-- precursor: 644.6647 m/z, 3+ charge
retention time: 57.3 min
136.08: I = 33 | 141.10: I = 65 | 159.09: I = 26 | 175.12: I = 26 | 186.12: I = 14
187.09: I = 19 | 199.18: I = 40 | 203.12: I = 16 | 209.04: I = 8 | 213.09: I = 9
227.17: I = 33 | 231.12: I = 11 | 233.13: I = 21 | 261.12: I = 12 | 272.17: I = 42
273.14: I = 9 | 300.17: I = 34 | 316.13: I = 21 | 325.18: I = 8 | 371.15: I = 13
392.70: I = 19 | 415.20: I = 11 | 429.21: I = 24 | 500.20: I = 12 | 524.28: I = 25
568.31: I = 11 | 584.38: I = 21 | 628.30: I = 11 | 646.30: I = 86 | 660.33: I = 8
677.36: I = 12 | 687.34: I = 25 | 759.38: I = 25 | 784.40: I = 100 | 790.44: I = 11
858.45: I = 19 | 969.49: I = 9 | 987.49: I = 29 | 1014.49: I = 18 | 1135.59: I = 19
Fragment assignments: 175.12 -> y(1) +R, 524.28 -> y(4) +YSV, 687.34 -> y(5) +Y, 784.40 -> y(6) +P, 392.70 -> y(6)^2+, 1014.49 -> y(8) +TE, 186.12 -> b(2) +GK, 677.36 -> b(6), 790.44 -> b(7) +I, 141.10 -> b(3)-18^2+, 660.33 -> b(6)-17, 136.08 -> imm(Y)
Sequences that fit: {"GKITNYIQTEPYYSVR": "99%"}
Mods: none
Theoretical neutral mass: 1930.9789 Da
Matched intensity: 37%
Protein: Lon protease (lon, A0A0K2GGH6)
Further peaks fit a co-eluting peptide: IWEVLPSGEEK, charge 2, m/z 643.83; its peaks: 300.17 -> b(2), 429.21 -> b(3), 646.30 -> y(6), 759.38 -> y(7), 858.45 -> y(8), 987.49 -> y(9)

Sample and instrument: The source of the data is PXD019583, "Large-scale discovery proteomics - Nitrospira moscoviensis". Source species: Nitrospira moscoviensis. Recorded for this sample: run type: fraction series; strain: M-1; genome: NZ_CP011801.1; material: cells; medium: NOB mineral salts medium with nitrite; setting: membrane bioreactor, steady state; extract: soluble protein fraction, high pH reversed-phase fractionated; fraction: high pH fraction 8. The protease here was trypsin. Which instrument? Q Exactive.